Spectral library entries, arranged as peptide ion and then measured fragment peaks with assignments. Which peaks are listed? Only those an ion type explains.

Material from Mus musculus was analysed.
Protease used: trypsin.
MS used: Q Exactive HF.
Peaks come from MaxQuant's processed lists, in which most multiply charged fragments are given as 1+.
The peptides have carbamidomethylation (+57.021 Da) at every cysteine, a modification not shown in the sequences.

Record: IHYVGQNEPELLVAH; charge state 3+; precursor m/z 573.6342
136.075, 43 <immonium Y>; 156.076, 100 <y1>
227.115, 24 <y2>; 251.149, 81 <b2>
326.180, 31 <y3>; 414.213, 96 <b3>
439.263, 22 <y4>; 513.282, 23 <b4>
552.344, 53 <y5>; 570.304, 12 <b5>
698.361, 46 <b6>; 760.426, 19 <y7-H2O>
778.442, 44 <y7>; 812.405, 15 <b7>
Reliability: high, 99%

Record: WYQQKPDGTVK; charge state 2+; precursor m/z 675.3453
101.071, 27 <immonium Q>; 129.102, 59 <y1-H2O>
130.086, 34 <y1-NH3>; 136.075, 29 <immonium Y>
147.112, 43 <y1>; 159.077, 7 <GT internal>
159.091, 57 <immonium W>; 246.181, 13 <y2>
257.124, 12 <QQ internal>; 292.127, 26 <YQ internal>
322.154, 82 <a2>; 350.150, 29 <b2>
371.155, 4 <PDGT internal>; 386.239, 11 <y4-H2O>
404.249, 36 <y4>; 470.225, 7 <PDGTV internal>
478.204, 15 <b3>; 491.767, 26 <y9-H2O 2+>
519.273, 5 <y5>; 589.245, 4 <b4-NH3>
598.314, 20 <y6-H2O>; 616.328, 100 <y6>
726.409, 7 <y7-H2O>; 744.421, 31 <y7>
854.468, 6 <y8-H2O>; 855.458, 17 <y8-NH3>
872.475, 11 <y8>; 982.526, 8 <y9-H2O>
983.514, 58 <y9-NH3>; 1000.529, 7 <y9>
1163.595, 30 <y10>
Reliability: high, 99%